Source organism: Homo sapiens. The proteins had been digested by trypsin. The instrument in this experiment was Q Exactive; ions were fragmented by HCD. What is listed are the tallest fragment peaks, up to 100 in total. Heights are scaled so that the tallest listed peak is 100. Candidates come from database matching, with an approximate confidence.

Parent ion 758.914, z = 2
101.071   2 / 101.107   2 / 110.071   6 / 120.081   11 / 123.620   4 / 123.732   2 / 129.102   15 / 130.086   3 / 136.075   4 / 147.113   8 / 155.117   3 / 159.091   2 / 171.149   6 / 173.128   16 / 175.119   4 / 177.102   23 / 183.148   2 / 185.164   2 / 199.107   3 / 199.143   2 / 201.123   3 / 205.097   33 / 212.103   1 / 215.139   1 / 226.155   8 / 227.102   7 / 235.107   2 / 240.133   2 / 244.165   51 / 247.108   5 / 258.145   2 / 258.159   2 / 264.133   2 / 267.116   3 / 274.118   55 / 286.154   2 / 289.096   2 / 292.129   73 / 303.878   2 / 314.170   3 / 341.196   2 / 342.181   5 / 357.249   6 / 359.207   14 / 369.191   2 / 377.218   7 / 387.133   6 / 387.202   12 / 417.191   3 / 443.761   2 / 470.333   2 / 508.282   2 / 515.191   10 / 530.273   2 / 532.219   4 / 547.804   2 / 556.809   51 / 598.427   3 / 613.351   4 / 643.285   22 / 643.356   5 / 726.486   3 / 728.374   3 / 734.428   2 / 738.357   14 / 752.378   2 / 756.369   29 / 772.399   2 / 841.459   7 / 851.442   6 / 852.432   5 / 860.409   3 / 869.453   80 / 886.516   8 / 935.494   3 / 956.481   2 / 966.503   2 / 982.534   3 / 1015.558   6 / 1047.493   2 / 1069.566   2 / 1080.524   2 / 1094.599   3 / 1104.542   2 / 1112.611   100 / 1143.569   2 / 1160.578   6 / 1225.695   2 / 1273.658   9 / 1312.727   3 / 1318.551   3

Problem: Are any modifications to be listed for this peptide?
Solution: Yes, the peptide has carbamidomethylation on C7.

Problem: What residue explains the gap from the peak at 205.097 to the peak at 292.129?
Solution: Here the gap is 87.032, a match for serine (S) with its residue mass of 87.032.

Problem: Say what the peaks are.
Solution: 147.113: y1 +K | 244.165: y2 +P | 357.249: y3 +L | 470.333: y4 +L | 598.427: y5 +K | 726.486: y6 +Q | 886.516: y7 +C[+57.0215] | 443.761: y7(2+) | 1015.558: y8 +E | 508.282: y8(2+) | 1112.611: y9 +P | 556.809: y9(2+) | 1225.695: y10 +I | 613.351: y10(2+) | 1312.727: y11 +S | 205.097: b2 +GF | 292.129: b3 +S | 1047.493: b9 | 1160.578: b10 +L | 1273.658: b11 +L | 129.102: y1-H2O | 130.086: y1-NH3 | 226.155: y2-H2O | 1094.599: y9-H2O | 547.804: y9-H2O(2+) | 274.118: b3-H2O | 387.202: b4-H2O | 177.102: a2 | 264.133: a3 | 173.128: int SI-CO | 199.107: int PE-CO | 201.123: int SI | 227.102: int PE | 235.107: int FS | 289.096: int C[+57.0215]Q | 387.133: int PEC[+57.0215] | 417.191: int C[+57.0215]QK | 515.191: int PEC[+57.0215]Q | 530.273: int C[+57.0215]QKL | 643.285: int PEC[+57.0215]QK | 756.369: int PEC[+57.0215]QKL | 101.071: imm(Q) | 101.107: imm(K) | 120.081: imm(F)

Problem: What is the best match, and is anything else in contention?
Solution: GFSIPEC[+57.0215]QKLLPK
Estimated confidence: 99%

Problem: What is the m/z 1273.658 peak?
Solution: Peak m/z 1273.658 -> b11: the first 11 residues (GFSIPECQKLL), charge 1+.

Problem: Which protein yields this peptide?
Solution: Citrate synthase, mitochondrial (CS, O75390), residues 95 to 107.

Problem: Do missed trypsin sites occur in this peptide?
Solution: The enzyme failed to cut after K9, giving a count of 1.